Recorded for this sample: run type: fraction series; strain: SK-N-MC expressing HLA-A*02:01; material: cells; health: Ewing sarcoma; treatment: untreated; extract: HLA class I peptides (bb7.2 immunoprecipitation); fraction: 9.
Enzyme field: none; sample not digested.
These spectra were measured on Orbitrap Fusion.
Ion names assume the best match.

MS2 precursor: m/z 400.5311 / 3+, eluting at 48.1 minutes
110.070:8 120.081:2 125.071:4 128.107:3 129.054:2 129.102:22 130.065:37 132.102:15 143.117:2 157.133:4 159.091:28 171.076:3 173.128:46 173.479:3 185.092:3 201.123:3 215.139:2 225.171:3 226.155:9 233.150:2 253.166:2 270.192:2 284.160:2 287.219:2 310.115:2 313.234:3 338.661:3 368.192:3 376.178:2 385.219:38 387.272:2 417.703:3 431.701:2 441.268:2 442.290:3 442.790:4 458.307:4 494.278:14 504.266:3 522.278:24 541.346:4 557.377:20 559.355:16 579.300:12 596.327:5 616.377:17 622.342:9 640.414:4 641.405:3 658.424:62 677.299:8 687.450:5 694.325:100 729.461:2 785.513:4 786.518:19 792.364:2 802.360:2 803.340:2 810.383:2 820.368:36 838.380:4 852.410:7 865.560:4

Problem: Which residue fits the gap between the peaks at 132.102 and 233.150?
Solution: Here the gap is 101.048, a match for threonine (T) with its residue mass of 101.048.

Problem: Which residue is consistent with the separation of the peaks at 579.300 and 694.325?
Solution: Observed difference: 115.025. Matching residue: aspartate (D). Residue mass: 115.027.

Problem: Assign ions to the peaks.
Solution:
- 694.33: b6
- 385.22: b3
- 159.09: W immonium
- 522.28: b4
- 132.10: y1
- 579.30: b5
- 677.30: b6-NH3
- 110.07: H immonium
- 368.19: b3-NH3
- 338.66: b6-H2O²⁺
- 504.27: b4-H2O
- 270.19: b2
- 233.15: y2
- 431.70: b7-H2O²⁺
- 215.14: y2-H2O
- 310.12: DHG internal
- 253.17: b2-NH3

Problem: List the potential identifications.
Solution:
* RLDHGDWSTL: confident

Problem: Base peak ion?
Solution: The m/z 694.325 peak is b6, meaning the first 6 residues (RLDHGD), charge 1+.

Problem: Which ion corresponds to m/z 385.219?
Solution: The ion b3 gives the peak at m/z 385.219; it corresponds to the first 3 residues (RLD), charge 1+.

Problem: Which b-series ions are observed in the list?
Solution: b2, b3, b4, b5 and b6.